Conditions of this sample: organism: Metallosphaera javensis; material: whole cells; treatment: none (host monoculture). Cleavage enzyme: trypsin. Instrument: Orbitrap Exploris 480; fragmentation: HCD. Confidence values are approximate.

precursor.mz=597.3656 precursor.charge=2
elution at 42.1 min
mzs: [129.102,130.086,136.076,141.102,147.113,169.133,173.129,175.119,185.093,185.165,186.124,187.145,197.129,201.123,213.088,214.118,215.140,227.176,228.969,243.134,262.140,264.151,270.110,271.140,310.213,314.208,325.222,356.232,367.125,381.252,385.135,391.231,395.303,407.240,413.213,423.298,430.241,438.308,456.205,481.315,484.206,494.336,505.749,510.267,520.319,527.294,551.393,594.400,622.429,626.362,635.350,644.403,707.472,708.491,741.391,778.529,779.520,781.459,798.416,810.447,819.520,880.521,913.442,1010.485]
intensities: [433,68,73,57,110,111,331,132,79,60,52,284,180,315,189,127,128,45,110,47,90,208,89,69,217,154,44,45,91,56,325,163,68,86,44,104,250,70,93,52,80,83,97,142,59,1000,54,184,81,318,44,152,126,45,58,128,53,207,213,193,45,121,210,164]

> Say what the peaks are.
| m/z | ion |
|---|---|
| 147.11 | y(1)+ +K |
| 262.14 | y(2)+ +D |
| 644.40 | y(6)+ |
| 781.46 | y(7)+ +H |
| 391.23 | y(7)++ |
| 880.52 | y(8)+ +V |
| 201.12 | b(2)+ +SI |
| 314.21 | b(3)+ +L |
| 819.52 | b(8)+ |
| 129.10 | y(1)-H2O+ |
| 130.09 | y(1)-NH3+ |
| 173.13 | a(2)+ |

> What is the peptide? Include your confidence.
SILVHGLVLDK (confidence 99%)

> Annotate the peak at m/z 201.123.
The ion b(2)+ gives the peak at m/z 201.123; it corresponds to the first 2 residues (SI), charge 1+.

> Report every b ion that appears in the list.
b2, b3 and b8.

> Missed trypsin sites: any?
None present.

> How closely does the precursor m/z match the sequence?
Using the theoretical m/z of 597.3663, one obtains an error of -1.1 ppm.